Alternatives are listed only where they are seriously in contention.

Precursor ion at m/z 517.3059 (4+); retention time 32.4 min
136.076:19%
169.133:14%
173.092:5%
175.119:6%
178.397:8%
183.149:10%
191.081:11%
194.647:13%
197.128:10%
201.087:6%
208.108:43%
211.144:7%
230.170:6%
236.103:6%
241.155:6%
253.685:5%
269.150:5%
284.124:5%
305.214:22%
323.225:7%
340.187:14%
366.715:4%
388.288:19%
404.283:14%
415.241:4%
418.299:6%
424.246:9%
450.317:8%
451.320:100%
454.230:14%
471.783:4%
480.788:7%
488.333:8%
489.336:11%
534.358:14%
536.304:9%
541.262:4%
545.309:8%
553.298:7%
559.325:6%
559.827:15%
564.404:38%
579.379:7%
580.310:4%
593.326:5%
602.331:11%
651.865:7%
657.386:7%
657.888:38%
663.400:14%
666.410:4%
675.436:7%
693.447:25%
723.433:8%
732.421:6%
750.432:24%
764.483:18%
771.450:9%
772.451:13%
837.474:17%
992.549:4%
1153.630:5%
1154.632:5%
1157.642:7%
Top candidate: K(tmtpro)TESPLENVAELK(tmtpro) (75%); alternatively (tmtpro)-KTESPLENVAELK(tmtpro) (20%)
Localization is not certain.
Source protein: RNA polymerase II degradation factor 1 (DEF1, P35732); Residues: 257-269; Protein's organism: Saccharomyces cerevisiae; Precursor neutral mass: 2065.194 Da
Marked peaks, assuming the first: int. AE-CO 173.092, int. PL-CO 183.149, int. AE 201.087, int. PL 211.144, cleaved tag 305.214, int. PLE 340.187, b4-H2O 2+ 366.715, b5-H2O 2+ 415.241, b5 2+ 424.246, y1 451.320, int. PLEN 454.230, b6-H2O 2+ 471.783, b6 2+ 480.788, b2 534.358, b7-H2O 2+ 536.304, b7 2+ 545.309, int. PLENV 553.298, y2 564.404, b8-H2O 2+ 593.326, b8 2+ 602.331, b9 2+ 651.865, b3 663.400, y3-H2O 675.436, y3 693.447, b4-H2O 732.421, b4 750.432, y4 764.483

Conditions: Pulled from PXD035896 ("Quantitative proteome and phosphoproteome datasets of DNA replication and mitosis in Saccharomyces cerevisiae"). The origin of the sample is Saccharomyces cerevisiae. Conditions of this sample: strain: W303; material: cells; genotype: wild type; medium: YEPD (yeast extract, peptone, glucose); method: TMT isobaric labelling. For digestion, trypsin was used. Fragmentation type: HCD.